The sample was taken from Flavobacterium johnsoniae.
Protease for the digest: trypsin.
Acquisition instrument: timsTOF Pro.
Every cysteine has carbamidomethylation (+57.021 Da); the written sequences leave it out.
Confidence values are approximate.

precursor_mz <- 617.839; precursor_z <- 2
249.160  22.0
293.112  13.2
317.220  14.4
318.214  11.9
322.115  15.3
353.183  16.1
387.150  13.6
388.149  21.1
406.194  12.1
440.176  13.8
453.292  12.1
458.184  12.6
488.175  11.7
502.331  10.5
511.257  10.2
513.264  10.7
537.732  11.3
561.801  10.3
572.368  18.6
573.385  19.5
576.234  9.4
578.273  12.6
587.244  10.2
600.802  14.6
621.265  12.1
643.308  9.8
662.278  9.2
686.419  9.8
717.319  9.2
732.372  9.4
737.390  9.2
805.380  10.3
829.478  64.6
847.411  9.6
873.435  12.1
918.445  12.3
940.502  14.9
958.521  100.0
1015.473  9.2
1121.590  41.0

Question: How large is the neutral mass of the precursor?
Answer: Take the m/z, subtract 1.00728, multiply what remains by 2, and you get 1233.663 Da.

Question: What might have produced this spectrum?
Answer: IYEEQAIALGK
How sure: firm

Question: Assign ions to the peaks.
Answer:
- a2, 249.160
- int YE, 293.112
- y3, 317.220
- int EEQ, 387.150
- b3, 406.194
- int EEQA, 458.184
- y6, 572.368
- b6-NH3, 717.319
- y8, 829.478
- b7, 847.411
- b8, 918.445
- y9-H2O, 940.502
- y9, 958.521
- y10, 1121.590

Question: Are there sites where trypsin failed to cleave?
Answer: Zero missed sites.